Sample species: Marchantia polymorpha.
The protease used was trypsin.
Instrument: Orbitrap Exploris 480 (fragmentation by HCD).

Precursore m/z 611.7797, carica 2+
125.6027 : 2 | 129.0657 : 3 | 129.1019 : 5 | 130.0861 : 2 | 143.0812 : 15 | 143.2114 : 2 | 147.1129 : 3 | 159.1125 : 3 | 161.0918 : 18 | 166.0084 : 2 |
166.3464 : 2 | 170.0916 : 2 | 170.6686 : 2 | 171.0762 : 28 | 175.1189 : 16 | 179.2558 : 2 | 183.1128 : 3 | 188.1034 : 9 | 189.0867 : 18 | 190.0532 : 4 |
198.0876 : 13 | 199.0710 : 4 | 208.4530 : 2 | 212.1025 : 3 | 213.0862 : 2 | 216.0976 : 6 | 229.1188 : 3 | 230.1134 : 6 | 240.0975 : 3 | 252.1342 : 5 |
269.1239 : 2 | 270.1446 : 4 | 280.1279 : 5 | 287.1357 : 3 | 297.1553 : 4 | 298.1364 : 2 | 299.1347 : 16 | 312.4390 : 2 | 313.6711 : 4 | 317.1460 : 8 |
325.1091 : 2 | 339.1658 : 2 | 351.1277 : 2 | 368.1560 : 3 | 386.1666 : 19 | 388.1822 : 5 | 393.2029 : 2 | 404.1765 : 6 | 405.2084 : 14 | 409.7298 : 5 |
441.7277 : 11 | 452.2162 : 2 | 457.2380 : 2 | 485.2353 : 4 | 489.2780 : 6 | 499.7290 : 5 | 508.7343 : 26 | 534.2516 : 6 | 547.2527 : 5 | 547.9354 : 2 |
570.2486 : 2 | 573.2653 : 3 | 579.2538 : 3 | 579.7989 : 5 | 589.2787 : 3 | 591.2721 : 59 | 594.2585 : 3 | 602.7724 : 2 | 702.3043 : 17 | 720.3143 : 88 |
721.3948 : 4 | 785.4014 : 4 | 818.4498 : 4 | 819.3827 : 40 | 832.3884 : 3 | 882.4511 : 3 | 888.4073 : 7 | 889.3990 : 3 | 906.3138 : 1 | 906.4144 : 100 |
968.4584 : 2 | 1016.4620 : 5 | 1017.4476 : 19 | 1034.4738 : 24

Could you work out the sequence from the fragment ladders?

The precursor ion (m/z 611.7797, charge 2+) has a neutral mass of 1221.545 Da.

y series (read from the C-terminus; start 19.018, water plus a proton):
y1 175.1189: +156.1011 = R
y3 405.2084: +230.0895 = maybe E + T, or M + V; order not shown
y4 534.2516: +129.0432 = E
y5 591.2721: +57.0205 = G
y6 720.3143: +129.0422 = E
y7 819.3827: +99.0684 = V
y8 906.4144: +87.0317 = S
y9 1034.4738: +128.0594 = Q
From the final y ion to the whole peptide (MH+): 188.08 = maybe G + M, or S + T; order not shown

Stepping through the b ions from the N-terminus, beginning from a proton (1.007):
b2 189.0867: +188.0794 = maybe G + M, or S + T; order not shown
b3 317.1460: +128.0593 = Q
b4 404.1765: +87.0305 = S

Partial sequence: [gap 188.0794]QSVEGE[gap 230.0895]R.

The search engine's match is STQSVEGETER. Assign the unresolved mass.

- ST: calculated 188.080, observed 188.0794
- TE: calculated 230.090, observed 230.0895
Its calculated mass is 1221.547 Da, and the precursor gives 1221.545.

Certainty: 0.99
Fragment matches:
161.0918  a2
171.0762  b2-H2O
175.1189  y1
188.1034  int(QS-CO)
189.0867  b2
198.0876  int(QS-H2O)
212.1025  int(TQ-H2O)
216.0976  int(QS)
229.1188  int(VE)
230.1134  int(TQ)
287.1357  y2-NH3
299.1347  b3-H2O
317.1460  b3
386.1666  b4-H2O
388.1822  y3-NH3
404.1765  b4
405.2084  y3
485.2353  b5-H2O
508.7343  y9-H2O 2+
534.2516  y4
573.2653  y5-H2O
591.2721  y5
602.7724  precursor-H2O 2+
702.3043  y6-H2O
720.3143  y6
819.3827  y7
888.4073  y8-H2O
906.4144  y8
1016.4620  y9-H2O
1017.4476  y9-NH3
1034.4738  y9